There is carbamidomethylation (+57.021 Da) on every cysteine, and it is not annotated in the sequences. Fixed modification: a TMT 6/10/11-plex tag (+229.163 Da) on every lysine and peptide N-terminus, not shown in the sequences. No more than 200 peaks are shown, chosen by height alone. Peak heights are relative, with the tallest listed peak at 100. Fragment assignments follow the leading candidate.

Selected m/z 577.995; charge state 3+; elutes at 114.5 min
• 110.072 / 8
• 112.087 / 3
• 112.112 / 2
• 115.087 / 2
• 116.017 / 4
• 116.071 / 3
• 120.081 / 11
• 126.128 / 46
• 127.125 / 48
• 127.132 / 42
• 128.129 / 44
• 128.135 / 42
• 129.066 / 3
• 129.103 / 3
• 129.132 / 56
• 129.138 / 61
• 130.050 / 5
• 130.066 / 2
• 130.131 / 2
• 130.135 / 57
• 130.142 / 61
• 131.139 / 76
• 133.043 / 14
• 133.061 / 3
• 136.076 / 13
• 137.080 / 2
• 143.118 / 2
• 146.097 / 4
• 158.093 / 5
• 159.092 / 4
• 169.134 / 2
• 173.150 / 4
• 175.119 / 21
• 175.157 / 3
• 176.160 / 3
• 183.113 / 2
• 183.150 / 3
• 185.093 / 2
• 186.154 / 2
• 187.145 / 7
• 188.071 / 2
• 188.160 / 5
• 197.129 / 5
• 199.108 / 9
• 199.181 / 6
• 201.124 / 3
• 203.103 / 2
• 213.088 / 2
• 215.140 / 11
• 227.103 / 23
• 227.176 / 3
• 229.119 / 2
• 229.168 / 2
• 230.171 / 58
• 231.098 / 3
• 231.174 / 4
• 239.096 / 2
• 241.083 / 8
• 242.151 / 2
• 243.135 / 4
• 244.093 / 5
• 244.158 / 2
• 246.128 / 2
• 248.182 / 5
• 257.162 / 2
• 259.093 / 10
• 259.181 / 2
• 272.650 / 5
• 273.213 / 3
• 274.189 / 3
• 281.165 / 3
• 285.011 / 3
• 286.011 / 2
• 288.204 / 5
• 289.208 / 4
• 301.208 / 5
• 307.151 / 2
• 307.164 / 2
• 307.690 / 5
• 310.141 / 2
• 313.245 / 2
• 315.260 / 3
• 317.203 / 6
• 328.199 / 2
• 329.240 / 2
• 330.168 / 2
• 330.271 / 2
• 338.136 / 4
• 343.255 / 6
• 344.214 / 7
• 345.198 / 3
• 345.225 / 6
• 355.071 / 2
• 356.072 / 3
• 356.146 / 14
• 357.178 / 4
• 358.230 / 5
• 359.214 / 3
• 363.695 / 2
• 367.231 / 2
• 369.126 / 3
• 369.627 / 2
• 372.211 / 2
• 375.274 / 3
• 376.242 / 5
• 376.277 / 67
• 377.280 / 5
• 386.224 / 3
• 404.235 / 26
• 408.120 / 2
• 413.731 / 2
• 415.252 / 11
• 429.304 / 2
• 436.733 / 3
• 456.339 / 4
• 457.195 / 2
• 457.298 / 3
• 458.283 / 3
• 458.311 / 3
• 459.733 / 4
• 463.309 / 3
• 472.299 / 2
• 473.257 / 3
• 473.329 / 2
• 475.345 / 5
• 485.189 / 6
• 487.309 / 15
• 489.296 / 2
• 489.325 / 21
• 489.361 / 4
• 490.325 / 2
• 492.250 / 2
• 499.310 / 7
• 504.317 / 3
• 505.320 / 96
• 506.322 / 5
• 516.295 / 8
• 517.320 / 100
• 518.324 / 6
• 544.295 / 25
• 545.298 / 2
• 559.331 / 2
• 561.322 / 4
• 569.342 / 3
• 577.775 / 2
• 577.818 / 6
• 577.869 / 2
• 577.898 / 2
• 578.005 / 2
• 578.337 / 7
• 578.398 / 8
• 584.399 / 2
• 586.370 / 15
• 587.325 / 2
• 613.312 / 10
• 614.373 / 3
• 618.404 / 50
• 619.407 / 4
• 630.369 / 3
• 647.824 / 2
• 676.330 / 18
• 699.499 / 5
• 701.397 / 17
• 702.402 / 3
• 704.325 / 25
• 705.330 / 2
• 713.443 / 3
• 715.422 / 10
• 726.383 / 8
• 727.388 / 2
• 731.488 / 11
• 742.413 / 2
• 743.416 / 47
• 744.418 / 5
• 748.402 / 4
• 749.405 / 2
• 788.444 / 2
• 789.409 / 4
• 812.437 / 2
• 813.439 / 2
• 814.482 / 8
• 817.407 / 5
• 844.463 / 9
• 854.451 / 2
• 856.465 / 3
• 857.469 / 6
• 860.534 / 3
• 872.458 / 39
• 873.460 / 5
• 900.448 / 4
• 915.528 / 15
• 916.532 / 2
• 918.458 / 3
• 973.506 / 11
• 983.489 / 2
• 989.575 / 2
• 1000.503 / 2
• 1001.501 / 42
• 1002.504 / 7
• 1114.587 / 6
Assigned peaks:
* 517.320 = b3
* 505.320 = y2
* 131.139 = tag reporter
* 376.277 = y1
* 130.142 = tag reporter
* 129.138 = tag reporter
* 230.171 = cleaved tag
* 130.135 = tag reporter
* 129.132 = tag reporter
* 618.404 = y3
* 127.125 = tag reporter
* 743.416 = b5
* 126.128 = tag reporter
* 128.129 = tag reporter
* 127.132 = tag reporter
* 1001.501 = b7
* 128.135 = tag reporter
* 872.458 = b6
* 404.235 = b2
* 227.103 = int(PE)
* 489.325 = a3
* 487.309 = y2-H2O
* 356.146 = int(PEE)
* 973.506 = a7
* 731.488 = y4
* 215.140 = int(EL-CO)
* 259.093 = int(EE)
* 715.422 = a5
* 844.463 = a6
* 199.108 = int(PE-CO)
* 241.083 = int(EE-H2O)
* 499.310 = b3-H2O
* 1002.504 = b7 M+1
* 317.203 = b1
* 485.189 = int(PEEE)
* 199.181 = int(LI-CO)
* 1114.587 = b8
* 518.324 = b3 M+1
* 873.460 = b6 M+1
* 377.280 = y1 M+1
* 744.418 = b5 M+1
* 506.322 = y2 M+1
* 376.242 = a2
* 243.135 = int(EL)
* 231.174 = cleaved tag M+1
* 619.407 = y3 M+1
* 338.136 = int(PEE-H2O)
* 386.224 = b2-H2O
* 614.373 = b4
* 201.124 = int(SL)
* 860.534 = y5
* 231.098 = int(EE-CO)
* 227.176 = int(LI)
* 490.325 = a3 M+1
* 183.113 = int(SL-H2O)
* 854.451 = b6-H2O
* 989.575 = y6
* 983.489 = b7-H2O
* 130.131 = tag reporter
* 244.158 = y2-H2O++
Potential peptides:
* SSLPEEELIEK (very strong)
Molecular formula: C71[13C]8H132N14[15N]2O26 | Calculated mass: 1730.9708 Da | Intensity explained: 69% | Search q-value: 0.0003 | Protein match: D-3-phosphoglycerate dehydrogenase 1 (SER3, P40054) | Location: 87-97 | Neutral mass: 1730.963 Da | Order taken from the database: none

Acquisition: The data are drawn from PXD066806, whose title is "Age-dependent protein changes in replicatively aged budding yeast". Organism(s): Saccharomyces cerevisiae. Sample conditions: strain: BY4743 (diploid); material: isolated nuclei. Digestion of the proteins employed trypsin. Instrument: Q Exactive.